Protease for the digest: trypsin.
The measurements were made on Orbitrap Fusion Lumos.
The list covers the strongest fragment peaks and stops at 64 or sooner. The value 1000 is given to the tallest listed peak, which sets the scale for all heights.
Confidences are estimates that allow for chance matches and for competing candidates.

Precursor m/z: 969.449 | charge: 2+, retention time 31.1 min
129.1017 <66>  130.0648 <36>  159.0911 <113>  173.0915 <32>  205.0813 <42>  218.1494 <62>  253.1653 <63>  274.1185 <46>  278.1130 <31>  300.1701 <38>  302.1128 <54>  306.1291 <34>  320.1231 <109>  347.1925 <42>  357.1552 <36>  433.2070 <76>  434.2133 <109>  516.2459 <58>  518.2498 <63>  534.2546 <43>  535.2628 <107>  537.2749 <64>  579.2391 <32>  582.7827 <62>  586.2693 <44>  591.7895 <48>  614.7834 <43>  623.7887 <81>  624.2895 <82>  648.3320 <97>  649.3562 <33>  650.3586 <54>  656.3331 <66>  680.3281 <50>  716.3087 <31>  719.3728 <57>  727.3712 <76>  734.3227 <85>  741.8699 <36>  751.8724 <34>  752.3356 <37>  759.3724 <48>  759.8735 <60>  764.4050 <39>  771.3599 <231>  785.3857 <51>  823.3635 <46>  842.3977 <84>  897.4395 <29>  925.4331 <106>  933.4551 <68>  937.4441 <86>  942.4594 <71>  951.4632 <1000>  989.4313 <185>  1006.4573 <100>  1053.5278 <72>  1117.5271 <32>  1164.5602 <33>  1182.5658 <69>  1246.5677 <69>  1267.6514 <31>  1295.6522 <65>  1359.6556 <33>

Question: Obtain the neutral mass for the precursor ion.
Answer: The value is 1936.883 Da, the product of (m/z − 1.00728) and 2.

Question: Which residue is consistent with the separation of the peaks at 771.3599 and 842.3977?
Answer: The spacing comes out at 71.0378. That corresponds to alanine (A), residue mass 71.0371.

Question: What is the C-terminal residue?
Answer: That is aspartate (D).

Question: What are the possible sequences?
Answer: {"IRQEEDAM(ox)KELWSTAD": "99%"}

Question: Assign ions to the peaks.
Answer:
159.0911 W immonium
205.0813 y2
253.1653 b2-NH3
306.1291 y3
516.2459 internal-ELWS
579.2391 y5
614.7834 b10-H2O 2+
623.7887 b10 2+
624.2895 b10 2+ isotope
656.3331 b5
680.3281 b11 2+
771.3599 b6
842.3977 b7
925.4331 b8-CH4SO
937.4441 precursor-CH4SO 2+
989.4313 b8
1053.5278 b9-CH4SO
1117.5271 b9
1182.5658 b10-CH4SO
1246.5677 b10
1295.6522 b11-CH4SO
1359.6556 b11

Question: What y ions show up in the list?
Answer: y2, y3 and y5.

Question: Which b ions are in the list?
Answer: b5, b6, b7, b8, b9, b10 and b11.